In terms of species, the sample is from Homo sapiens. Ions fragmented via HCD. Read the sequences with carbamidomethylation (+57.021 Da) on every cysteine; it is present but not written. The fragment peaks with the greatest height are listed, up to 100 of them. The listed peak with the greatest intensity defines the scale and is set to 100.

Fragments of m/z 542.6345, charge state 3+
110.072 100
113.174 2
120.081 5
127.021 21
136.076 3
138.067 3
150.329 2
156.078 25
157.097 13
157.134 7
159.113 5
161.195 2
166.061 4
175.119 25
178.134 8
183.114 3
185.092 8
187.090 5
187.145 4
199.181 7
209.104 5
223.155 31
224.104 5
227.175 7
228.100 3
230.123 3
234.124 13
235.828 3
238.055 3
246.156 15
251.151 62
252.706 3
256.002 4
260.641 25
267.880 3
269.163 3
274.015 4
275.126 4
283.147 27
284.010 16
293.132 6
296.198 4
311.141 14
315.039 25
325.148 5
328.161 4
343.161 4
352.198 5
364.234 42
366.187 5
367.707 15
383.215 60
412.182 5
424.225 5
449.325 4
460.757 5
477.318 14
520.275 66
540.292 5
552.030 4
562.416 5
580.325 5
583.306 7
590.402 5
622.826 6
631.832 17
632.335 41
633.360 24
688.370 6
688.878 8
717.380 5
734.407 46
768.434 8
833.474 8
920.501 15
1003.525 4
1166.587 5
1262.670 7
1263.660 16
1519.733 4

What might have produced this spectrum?
LHLPSGTSVTLHHAR
Chance of being right: 99%

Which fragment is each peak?
110.07 is imm H; 157.10 is PS-28 internal; 175.12 is y1; 185.09 is PS internal; 209.10 is HA internal; 223.16 is a2; 246.16 is y2; 251.15 is b2; 260.64 is y4^2; 275.13 is HH internal; 343.16 is PSGT internal; 352.20 is TLH internal; 364.23 is b3; 366.19 is y3-17; 367.71 is y6^2; 383.22 is y3; 460.76 is y8^2; 520.28 is y4; 583.31 is y11^2; 622.83 is y12-18^2; 631.83 is y12^2; 633.36 is y5; 688.37 is y13^2; 688.88 is y13^2+i; 717.38 is y6-17; 734.41 is y6; 833.47 is y7; 920.50 is y8; 1262.67 is y12

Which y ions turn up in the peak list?
y1, y2, y3, y4, y5, y6, y7, y8, y11, y12 and y13.

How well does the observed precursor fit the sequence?
The calculated m/z comes out at 542.6339, for an error of +1.2 ppm.

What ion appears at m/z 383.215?
What appears at m/z 383.215 is y3, namely the last 3 residues (HAR), charge 1+.

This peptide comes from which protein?
Surfactant-associated protein 2 (SFTA2, Q6UW10), residues 55 to 69.